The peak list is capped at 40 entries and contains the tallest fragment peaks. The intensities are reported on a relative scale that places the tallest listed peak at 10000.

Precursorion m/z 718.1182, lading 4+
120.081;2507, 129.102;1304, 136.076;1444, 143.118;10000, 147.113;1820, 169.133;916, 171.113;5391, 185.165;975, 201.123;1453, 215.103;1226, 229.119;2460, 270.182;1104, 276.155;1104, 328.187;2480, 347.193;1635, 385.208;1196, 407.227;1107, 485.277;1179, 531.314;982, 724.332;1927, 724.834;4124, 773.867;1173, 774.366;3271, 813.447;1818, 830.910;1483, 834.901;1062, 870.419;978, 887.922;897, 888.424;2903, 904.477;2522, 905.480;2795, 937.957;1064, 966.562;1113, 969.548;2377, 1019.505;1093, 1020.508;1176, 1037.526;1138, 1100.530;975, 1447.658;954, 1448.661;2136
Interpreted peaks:
m/z 120.081: imm. F
m/z 129.102: y1-H2O
m/z 136.076: imm. Y
m/z 147.113: y1
m/z 407.227: y8(2+)
m/z 813.447: y8
m/z 834.901: b14(2+)
m/z 870.419: b15(2+)
m/z 1100.530: b9
Ranking:
1) RMQGYDVLHPIGWDAFGLPAENAAIK, 60%
Precursor neutral mass: 2868.444 Da

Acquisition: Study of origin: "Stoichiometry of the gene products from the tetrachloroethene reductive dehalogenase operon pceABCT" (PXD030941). The sample was sourced from Dehalobacter restrictus. The protein sample was treated with trypsin for digestion. Setup: Orbitrap Exploris 480, HCD.